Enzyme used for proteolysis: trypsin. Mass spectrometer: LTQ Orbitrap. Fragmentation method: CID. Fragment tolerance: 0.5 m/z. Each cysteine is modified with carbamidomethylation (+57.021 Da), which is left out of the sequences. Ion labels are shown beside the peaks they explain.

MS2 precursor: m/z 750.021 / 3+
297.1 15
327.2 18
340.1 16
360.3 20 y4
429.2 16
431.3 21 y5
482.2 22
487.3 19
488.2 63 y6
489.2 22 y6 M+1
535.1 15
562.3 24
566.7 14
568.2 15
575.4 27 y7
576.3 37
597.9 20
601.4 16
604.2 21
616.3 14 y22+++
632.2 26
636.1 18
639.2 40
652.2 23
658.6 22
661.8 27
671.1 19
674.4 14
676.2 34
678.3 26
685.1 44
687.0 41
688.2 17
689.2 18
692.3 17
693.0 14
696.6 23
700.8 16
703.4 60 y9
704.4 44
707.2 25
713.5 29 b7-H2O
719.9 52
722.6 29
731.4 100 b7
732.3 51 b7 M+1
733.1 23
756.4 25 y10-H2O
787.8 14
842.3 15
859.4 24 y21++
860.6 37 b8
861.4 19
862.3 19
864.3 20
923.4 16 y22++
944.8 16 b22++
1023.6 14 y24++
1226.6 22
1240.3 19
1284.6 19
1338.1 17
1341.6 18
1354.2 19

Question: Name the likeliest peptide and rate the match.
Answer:
1) TTEAKAEEEAAGAGASAGASGAGGAR 99%

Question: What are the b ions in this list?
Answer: b7, b8 and b22.